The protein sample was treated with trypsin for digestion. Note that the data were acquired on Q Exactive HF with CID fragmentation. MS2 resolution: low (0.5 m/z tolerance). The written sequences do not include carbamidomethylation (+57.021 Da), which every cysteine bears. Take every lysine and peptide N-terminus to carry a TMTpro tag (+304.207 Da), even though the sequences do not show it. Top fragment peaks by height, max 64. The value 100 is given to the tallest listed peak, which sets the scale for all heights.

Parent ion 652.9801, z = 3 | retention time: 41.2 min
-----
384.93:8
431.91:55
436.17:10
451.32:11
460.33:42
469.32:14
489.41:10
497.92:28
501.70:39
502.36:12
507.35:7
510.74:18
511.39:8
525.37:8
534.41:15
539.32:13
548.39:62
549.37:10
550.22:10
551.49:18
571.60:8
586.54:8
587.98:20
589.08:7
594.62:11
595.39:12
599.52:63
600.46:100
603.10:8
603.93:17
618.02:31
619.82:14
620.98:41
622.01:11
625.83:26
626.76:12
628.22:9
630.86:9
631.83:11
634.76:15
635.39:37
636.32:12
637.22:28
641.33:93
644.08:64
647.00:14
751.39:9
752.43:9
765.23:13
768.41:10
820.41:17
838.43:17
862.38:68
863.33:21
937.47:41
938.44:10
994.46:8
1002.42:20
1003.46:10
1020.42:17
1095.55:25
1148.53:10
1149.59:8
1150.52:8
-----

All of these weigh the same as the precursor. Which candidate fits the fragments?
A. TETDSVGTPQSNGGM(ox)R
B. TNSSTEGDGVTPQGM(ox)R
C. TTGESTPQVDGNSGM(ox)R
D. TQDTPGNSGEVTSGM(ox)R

Answer: A

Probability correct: 0.99
Ion assignments: 431.91 y8^2, 436.17 y4, 507.35 a2, 510.74 y10^2, 539.32 b8-H2O^2, 548.39 b8^2, 550.22 y5, 587.98 b9-H2O^2, 603.93 y12^2, 637.22 y6, 647.00 prec-H2O^3, 751.39 b4, 765.23 y7, 820.41 b5-H2O, 838.43 b5, 862.38 y8, 863.33 y8 isotope, 937.47 b6, 938.44 b6 isotope, 994.46 b7, 1020.42 y10, 1095.55 b8